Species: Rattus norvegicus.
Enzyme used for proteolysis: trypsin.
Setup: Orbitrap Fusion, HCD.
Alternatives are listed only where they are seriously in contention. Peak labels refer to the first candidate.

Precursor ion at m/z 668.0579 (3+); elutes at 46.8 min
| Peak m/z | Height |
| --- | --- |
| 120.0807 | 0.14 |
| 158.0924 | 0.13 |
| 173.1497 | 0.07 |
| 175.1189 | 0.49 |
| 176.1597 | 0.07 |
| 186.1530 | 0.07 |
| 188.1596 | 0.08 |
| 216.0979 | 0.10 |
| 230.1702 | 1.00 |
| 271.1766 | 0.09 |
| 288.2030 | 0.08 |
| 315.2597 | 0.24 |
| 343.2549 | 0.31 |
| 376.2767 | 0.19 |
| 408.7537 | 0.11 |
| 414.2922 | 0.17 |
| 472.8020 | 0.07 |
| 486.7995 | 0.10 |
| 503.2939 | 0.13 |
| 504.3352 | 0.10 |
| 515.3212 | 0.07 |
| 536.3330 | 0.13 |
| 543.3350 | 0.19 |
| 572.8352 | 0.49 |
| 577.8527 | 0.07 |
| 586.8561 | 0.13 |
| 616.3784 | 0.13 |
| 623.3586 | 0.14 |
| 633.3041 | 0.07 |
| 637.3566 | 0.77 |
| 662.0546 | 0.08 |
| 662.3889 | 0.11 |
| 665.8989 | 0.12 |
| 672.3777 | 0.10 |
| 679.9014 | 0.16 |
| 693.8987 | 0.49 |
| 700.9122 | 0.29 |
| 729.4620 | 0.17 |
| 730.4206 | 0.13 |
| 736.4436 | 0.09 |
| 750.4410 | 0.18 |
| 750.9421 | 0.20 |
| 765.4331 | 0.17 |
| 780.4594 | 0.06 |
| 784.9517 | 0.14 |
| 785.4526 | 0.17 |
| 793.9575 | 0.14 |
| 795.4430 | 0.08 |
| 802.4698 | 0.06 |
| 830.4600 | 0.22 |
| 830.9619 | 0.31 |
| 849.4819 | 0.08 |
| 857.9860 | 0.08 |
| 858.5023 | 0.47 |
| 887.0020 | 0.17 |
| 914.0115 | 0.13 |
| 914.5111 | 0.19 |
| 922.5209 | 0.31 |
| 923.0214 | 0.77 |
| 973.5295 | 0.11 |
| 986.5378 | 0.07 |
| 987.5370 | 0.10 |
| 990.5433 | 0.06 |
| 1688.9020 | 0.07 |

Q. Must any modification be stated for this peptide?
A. Yes. Mods: a TMT 6/10/11-plex tag on the N-terminus and a TMT 6/10/11-plex tag on K5.

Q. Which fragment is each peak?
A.
158.0924 y1-NH3+
175.1189 y1+
216.0979 internal SQ
230.1702 intact tag
271.1766 y2-NH3+
288.2030 y2+
315.2597 a1+
343.2549 b1+
414.2922 b2+
503.2939 y4+
515.3212 b5++
543.3350 b3+
572.8352 b6++
616.3784 y5+
637.3566 b7++
662.0546 p-H2O+++
662.3889 p-NH3+++
665.8989 y9++
672.3777 b4+
693.8987 b8++
729.4620 y6+
730.4206 y10++
750.4410 b9++
750.9421 b9++ 13C
784.9517 b10-H2O++
785.4526 b10-H2O++ 13C
793.9575 b10++
830.4600 y12++
830.9619 y12++ 13C
857.9860 b11++
858.5023 y7+
973.5295 y8+

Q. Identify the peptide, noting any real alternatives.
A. (+229.16)-LAEEK(+229.16)DELLSQIR, confident, 99%

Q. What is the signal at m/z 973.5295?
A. It is y8+ at m/z 973.5295: the last 8 residues (DELLSQIR), charge 1+.

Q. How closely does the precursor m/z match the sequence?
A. The error is +0.3 ppm relative to the theoretical m/z of 668.0577.

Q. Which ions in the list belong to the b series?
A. b1, b2, b3, b4, b5, b6, b7, b8, b9, b10 and b11.

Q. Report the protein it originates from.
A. Leucine-rich repeat flightless-interacting protein 2 (Lrrfip2, Q4V7E8), residues 289 to 301.